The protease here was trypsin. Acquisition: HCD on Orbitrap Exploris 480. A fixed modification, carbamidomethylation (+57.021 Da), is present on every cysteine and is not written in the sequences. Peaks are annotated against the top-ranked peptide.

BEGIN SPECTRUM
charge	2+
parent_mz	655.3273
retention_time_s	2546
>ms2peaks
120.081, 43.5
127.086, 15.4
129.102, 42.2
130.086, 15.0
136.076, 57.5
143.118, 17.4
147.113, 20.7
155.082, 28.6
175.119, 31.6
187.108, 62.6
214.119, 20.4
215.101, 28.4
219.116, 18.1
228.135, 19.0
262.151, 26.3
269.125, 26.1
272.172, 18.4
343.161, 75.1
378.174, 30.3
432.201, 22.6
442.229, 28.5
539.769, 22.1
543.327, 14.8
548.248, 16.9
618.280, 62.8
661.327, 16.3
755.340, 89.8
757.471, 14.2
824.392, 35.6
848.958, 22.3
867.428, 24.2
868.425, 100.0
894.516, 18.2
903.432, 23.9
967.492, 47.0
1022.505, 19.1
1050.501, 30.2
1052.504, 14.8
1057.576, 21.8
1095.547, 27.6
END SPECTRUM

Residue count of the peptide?
Its length is 10 residues.

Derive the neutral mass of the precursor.
1308.640 Da; that is (m/z − 1.00728) times 2.

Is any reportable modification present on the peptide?
No modification to report.

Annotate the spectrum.
  175.119 y1
  187.108 a2
  215.101 b2
  228.135 internal-VQ
  272.172 y2
  343.161 b3
  378.174 y5++
  432.201 y3
  442.229 b4
  539.769 y8-NH3++
  618.280 y4
  755.340 y5
  868.425 y6
  967.492 y7
  1095.547 y8

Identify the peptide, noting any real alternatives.
1. DVQVLHWCPR - confident